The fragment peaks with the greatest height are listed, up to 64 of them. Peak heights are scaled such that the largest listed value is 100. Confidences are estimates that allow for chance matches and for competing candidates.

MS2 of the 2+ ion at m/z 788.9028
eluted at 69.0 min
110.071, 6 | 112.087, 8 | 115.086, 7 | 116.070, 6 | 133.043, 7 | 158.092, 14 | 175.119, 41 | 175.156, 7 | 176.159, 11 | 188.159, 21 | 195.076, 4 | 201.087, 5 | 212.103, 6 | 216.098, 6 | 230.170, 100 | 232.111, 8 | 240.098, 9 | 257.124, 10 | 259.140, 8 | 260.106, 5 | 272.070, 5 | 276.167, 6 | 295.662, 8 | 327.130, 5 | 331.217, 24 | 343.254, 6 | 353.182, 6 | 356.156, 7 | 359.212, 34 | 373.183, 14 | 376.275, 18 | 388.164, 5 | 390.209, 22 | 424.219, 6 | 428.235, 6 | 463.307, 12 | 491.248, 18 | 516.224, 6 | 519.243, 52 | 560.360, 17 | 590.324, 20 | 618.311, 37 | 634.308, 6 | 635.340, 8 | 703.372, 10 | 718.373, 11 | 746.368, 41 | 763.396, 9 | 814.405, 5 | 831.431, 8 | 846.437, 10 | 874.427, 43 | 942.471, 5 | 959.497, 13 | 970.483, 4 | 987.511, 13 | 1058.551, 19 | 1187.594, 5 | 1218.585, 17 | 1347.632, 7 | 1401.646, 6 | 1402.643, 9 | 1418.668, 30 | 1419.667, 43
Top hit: (tmt)-EC(cam)VQQLAENTR
Certainty: high, 99%
Formula: C61[13C]4H110N19[15N]O23S | Error: +2.1 ppm | Cleavages seen: 10 of 10 | Protein match: Serine palmitoyltransferase 2 (SPTLC2, O15270)
Labelled peaks: 112.087 [Imm-R-NH3], 133.043 [Imm-C(cam)], 158.092 [y1-NH3], 175.119 [y1], 201.087 [internal-AE], 216.098 [internal-NT], 230.170 [whole tag], 232.111 [internal-C(cam)V-CO], 257.124 [internal-QQ], 259.140 [y2-NH3], 260.106 [internal-C(cam)V], 276.167 [y2], 331.217 [a1], 359.212 [b1], 373.183 [y3-NH3], 388.164 [internal-C(cam)VQ], 390.209 [y3], 491.248 [a2], 516.224 [internal-C(cam)VQQ], 519.243 [b2], 618.311 [b3], 703.372 [y6], 718.373 [a4], 746.368 [b4], 814.405 [y7-NH3], 831.431 [y7], 846.437 [a5], 874.427 [b5], 942.471 [y8-NH3], 959.497 [y8], 970.483 [b6-NH3], 987.511 [b6], 1058.551 [b7], 1187.594 [b8], 1218.585 [y10]

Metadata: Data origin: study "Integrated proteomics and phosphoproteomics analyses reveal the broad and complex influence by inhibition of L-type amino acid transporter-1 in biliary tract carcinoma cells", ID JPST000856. Material from Homo sapiens was analysed. Experimental condition: strain: KKU-213; material: biliary tract cancer cells; extract: whole proteome. Protein cleavage by trypsin. The instrument in this experiment was Q Exactive.